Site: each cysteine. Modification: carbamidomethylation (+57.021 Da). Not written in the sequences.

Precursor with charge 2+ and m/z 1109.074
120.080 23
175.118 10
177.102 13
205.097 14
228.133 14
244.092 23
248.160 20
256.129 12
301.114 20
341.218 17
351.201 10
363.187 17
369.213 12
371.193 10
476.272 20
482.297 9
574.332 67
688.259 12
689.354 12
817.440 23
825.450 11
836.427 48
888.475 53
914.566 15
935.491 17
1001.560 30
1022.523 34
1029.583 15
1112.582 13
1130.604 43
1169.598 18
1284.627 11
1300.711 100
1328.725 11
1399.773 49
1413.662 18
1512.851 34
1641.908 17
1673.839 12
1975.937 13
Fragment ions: 120.080 imm(F), 177.102 int. GF-CO, 205.097 int. GF, 228.133 int. QV, 244.092 b2, 248.160 y2, 301.114 b3, 341.218 int. QVL, 363.187 y3, 371.193 int. QEL, 476.272 y4, 688.259 b6-NH3, 817.440 y7, 888.475 y8, 1001.560 y9, 1112.582 y10-H2O, 1130.604 y10, 1300.711 y11, 1399.773 y12, 1512.851 y13, 1641.908 y14
Best candidate: NEGFQELVK[Acetyl]EIANQVLDTK
Reliability: 0.90
Modifications: acetylation on K9
Molecular formula: C97H157N25O34
Theoretical neutral mass: 2216.1325 Da
Matched intensity: 61%
From protein: Elongation factor Ts (tsf, P64054)
Location: 86-104
Taxon: Staphylococcus aureus
Neutral mass: 2216.133 Da
Order taken from the database: N1-E2, F4-Q5, N13-V15, T18-K19

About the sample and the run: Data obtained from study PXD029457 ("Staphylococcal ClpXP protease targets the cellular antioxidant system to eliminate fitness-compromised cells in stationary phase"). Species sampled: Staphylococcus aureus. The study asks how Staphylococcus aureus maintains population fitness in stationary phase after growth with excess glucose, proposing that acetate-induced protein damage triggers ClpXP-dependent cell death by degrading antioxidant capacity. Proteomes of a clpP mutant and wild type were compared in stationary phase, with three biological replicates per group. Digestion was done with trypsin. Instrument = Orbitrap Fusion Lumos.